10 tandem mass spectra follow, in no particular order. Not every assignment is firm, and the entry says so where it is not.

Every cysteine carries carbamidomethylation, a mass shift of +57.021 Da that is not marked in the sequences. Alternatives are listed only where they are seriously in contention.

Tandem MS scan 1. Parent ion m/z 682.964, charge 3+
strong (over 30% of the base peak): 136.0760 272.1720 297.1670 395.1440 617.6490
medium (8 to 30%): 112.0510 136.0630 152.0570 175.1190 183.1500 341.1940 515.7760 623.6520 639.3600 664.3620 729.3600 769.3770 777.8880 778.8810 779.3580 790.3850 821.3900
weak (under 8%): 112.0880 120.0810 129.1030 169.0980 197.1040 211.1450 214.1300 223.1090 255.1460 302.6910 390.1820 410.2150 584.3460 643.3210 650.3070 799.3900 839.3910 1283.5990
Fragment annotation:
112.09 → immonium R-NH3
136.08 → immonium Y
175.12 → y1
197.10 → b2-NH3
214.13 → b2
255.15 → y2-NH3
272.17 → y2
297.17 → b3-H3PO4
341.19 → y3-H3PO4
390.18 → y6++
395.14 → b3
515.78 → y9-H3PO4++
650.31 → prec-H3PO4+++
729.36 → y14-H3PO4++
777.89 → y15-H3PO4++
779.36 → y6
821.39 → b9-H3PO4
ID: GRT[Phospho]PPGASDSYVPSRS[Phospho]PR, strong, 85%; else GRT[Phospho]PPGASDSYVPS[Phospho]RSPR, very weak, 5%
Too few site-determining ions to place the modification firmly.

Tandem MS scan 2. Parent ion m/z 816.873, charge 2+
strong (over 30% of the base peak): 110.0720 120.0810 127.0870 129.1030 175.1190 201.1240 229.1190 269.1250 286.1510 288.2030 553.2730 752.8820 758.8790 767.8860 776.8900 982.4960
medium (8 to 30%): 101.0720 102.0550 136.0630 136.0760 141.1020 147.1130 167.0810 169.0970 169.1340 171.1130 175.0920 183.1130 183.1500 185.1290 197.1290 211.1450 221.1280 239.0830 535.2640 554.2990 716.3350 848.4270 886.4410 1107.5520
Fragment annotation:
102.06 → a1
110.07 → immonium H
175.12 → y1
269.13 → b2-NH3
286.15 → b2
288.20 → y2
553.27 → b5-H3PO4
554.30 → y4
767.89 → prec-H3PO4++
982.50 → y8
ID: ERPST[Phospho]PTTEHELR, moderate, 75%; else ERPS[Phospho]TPTTEHELR, very weak, 15%
Too few site-determining ions to place the modification firmly.

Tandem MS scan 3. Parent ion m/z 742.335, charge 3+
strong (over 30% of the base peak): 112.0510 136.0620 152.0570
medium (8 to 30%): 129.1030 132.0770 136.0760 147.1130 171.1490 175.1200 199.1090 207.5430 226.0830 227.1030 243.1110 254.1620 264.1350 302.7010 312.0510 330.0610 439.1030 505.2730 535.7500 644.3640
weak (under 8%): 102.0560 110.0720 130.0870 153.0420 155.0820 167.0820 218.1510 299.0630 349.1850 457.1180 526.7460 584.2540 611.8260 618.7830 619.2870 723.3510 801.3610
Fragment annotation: none
ID: unassigned

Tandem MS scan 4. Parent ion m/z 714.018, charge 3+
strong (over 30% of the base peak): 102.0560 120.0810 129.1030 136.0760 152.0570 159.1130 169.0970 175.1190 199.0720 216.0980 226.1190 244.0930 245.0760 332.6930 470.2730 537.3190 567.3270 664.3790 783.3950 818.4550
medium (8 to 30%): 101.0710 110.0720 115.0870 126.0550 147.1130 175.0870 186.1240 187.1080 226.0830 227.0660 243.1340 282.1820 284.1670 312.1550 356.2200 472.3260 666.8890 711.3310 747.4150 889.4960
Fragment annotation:
102.06 → immonium E
175.12 → y1
216.10 → a2
226.08 → b2-H2O
227.07 → b2-NH3
244.09 → b2
282.18 → int(PAL)
284.17 → y5++
332.69 → y6++
356.22 → int(LLE)
470.27 → y4
567.33 → y5
664.38 → y6
711.33 → b7
747.42 → y7-H3PO4
818.46 → y8-H3PO4
889.50 → y9-H3PO4
ID: NEADPALLESLAAT[Phospho]PPPPTR, strong, 90%

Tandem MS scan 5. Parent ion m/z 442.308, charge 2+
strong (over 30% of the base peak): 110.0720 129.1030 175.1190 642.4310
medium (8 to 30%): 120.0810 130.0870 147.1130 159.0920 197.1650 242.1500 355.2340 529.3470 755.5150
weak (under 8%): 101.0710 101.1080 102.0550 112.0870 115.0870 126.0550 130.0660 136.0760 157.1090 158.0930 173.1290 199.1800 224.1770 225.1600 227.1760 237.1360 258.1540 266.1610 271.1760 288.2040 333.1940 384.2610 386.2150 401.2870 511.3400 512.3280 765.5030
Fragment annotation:
101.07 → immonium Q
101.11 → a1
112.09 → immonium R-NH3
157.11 → y1-H2O
158.09 → y1-NH3
175.12 → y1
224.18 → b2-H2O
225.16 → b2-NH3
271.18 → y2-NH3
288.20 → y2
355.23 → int(ILQ)
384.26 → y3-NH3
401.29 → y3
511.34 → y4-H2O
529.35 → y4
642.43 → y5
755.52 → y6
ID: KILQLLR, very strong, 99%

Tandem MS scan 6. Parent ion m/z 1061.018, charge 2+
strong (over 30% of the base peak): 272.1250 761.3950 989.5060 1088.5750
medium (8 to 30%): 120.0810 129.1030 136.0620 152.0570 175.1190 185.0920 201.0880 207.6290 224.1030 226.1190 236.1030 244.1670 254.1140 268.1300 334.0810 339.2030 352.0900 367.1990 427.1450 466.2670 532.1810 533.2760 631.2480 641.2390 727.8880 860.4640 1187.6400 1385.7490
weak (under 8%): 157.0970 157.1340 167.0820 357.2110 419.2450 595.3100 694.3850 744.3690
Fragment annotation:
120.08 → immonium F
157.10 → int(PS-CO)
167.08 → int(PS-H2O)
175.12 → y1
185.09 → int(PS)
201.09 → b2
254.11 → b3-H2O
272.13 → b3
334.08 → int(PSS[Phospho]-H2O)
352.09 → int(PSS[Phospho])
367.20 → b4-H2O
419.25 → y3
727.89 → y14-H3PO4++
744.37 → y7-NH3
761.40 → y7
860.46 → y8
989.51 → y9
1088.58 → y10
1187.64 → y11
1385.75 → y13
ID: EAAIPSS[Phospho]PTVVEVPASSPFR, strong, 90%; else EAAIPS[Phospho]SPTVVEVPASSPFR, very weak, 10%
Too few site-determining ions to place the modification firmly.

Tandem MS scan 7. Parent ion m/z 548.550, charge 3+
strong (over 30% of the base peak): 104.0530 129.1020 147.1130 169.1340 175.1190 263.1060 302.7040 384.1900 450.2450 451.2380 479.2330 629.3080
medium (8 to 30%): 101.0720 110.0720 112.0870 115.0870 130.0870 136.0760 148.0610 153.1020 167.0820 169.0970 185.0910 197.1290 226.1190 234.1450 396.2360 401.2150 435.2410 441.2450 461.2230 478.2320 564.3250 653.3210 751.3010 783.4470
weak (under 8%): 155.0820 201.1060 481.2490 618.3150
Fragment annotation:
101.07 → immonium Q
104.05 → immonium M
112.09 → immonium R-NH3
175.12 → y1
384.19 → y3-NH3
401.22 → y3
629.31 → y5
ID: MNSQS[Phospho]QQMPMPER, weak, 50%; else MNS[Phospho]QSQQMPMPER, weak, 40%
Too few site-determining ions to place the modification firmly.

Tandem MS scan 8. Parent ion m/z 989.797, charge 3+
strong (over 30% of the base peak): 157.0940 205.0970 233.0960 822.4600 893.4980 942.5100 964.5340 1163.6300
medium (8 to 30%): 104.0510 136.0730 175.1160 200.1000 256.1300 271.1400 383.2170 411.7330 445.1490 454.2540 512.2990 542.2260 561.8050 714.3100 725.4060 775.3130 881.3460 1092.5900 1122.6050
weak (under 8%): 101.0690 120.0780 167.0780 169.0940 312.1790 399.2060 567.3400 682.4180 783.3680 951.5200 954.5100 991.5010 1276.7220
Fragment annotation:
104.05 → immonium M
233.10 → b2
256.13 → int(APS)
271.14 → int(AQA)
312.18 → y2
383.22 → y3
411.73 → y8++
454.25 → y4
567.34 → y5
725.41 → y7
775.31 → b8-H2O
822.46 → y8
893.50 → y9
964.53 → y10
1092.59 → y11
1163.63 → y12
1276.72 → y13
ID: TMMDGGSLPS[Phospho]PTYTATIAQAAPSAIAAHR, weak, 45%; else TMMDGGS[Phospho]LPSPTYTATIAQAAPSAIAAHR, very weak, 20%; else TMMDGGSLPSPTYT[Phospho]ATIAQAAPSAIAAHR, very weak, 5%; else TMMDGGSLPSPT[Phospho]YTATIAQAAPSAIAAHR, very weak, 5%
Too few site-determining ions to place the modification firmly.

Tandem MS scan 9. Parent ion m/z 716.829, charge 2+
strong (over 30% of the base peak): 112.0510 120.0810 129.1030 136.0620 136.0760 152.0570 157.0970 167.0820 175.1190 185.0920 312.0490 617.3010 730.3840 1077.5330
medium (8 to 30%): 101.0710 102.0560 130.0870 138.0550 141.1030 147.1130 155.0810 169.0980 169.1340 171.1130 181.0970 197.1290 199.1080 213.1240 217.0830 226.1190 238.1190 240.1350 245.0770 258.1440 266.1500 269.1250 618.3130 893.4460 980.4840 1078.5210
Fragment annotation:
101.07 → immonium Q
129.10 → a2
136.08 → immonium Y
157.10 → b2
175.12 → y1
240.14 → b3-H2O
258.14 → b3
617.30 → y6-H3PO4
730.38 → y7-H3PO4
893.45 → y8-H3PO4
980.48 → y9-H3PO4
1077.53 → y10-H3PO4
ID: GVTPSYLGS[Phospho]QTSR, weak, 55%; else GVTPSYLGSQTS[Phospho]R, very weak, 35%; else GVTPSYLGSQT[Phospho]SR, very weak, 10%
Too few site-determining ions to place the modification firmly.

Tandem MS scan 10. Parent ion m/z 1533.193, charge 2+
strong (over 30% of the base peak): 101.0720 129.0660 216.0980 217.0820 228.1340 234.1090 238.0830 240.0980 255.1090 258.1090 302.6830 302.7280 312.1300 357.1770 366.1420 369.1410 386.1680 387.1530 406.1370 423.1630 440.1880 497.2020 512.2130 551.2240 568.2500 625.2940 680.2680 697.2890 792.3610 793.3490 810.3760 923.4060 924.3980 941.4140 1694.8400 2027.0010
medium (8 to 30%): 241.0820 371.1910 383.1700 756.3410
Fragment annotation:
101.07 → immonium Q
216.10 → y2-H2O
217.08 → y2-NH3
234.11 → y2
240.10 → int(GAE-H2O)
255.11 → b3-H3PO4
258.11 → int(GAE)
312.13 → b4-H3PO4
357.18 → int(QEV)
369.14 → int(EQE-H2O)
371.19 → int(LQE)
386.17 → int(QEQ)
387.15 → int(EQE)
440.19 → b5-H3PO4
497.20 → b6-H3PO4
568.25 → b7-H3PO4
697.29 → b8-H3PO4
810.38 → b9-H3PO4
923.41 → b18-NH3++
941.41 → b10-H3PO4
2027.00 → y19
ID: GQS[Phospho]GQGAELMPVADRPSTATALQEQEVQS, strong, 90%

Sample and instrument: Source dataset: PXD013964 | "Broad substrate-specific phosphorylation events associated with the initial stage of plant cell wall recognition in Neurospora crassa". The sample is from Neurospora crassa. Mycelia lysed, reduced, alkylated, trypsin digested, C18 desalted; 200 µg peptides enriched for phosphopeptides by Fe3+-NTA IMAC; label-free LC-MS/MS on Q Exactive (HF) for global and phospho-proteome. Proteolysis: trypsin.